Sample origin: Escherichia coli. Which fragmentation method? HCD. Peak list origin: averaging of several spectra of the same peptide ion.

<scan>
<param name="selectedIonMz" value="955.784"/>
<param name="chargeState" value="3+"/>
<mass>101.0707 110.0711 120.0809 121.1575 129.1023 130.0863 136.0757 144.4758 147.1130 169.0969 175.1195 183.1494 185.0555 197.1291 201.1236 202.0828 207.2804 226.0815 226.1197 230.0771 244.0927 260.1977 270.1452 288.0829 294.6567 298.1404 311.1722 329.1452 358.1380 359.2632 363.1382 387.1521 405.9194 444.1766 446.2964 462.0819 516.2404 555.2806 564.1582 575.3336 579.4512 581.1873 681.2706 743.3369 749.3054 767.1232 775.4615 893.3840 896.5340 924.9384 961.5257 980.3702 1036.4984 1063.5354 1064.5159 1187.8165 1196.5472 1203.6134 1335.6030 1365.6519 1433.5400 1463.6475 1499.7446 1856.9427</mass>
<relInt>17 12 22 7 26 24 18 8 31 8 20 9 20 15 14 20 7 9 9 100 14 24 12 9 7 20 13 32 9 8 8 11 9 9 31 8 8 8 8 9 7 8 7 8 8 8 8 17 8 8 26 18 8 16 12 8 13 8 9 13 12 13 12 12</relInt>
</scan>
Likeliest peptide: NDVDDGVQDIQNDVNQLADSLESVLK plus a sodium ion in place of a proton (+21.982 Da), site not determined
Reliability: good, 90%
Source protein: Uncharacterized protein YgaM (ygaM, P0ADQ7) | Residues: 8-33
Annotation: 147.1130 y1, 260.1977 y2, 359.2632 y3, 446.2964 y4, 575.3336 y5, 775.4615 y7, 961.5257 y9, 230.0771 b2, 329.1452 b3, 444.1766 b4, 581.1873 b5, 980.3702 b9, 129.1023 y1-H2O, 130.0863 y1-NH3, 564.1582 b5-NH3, 1433.5400 b13-NH3, 202.0828 a2, 358.1380 internal QND, 101.0707 imm. Q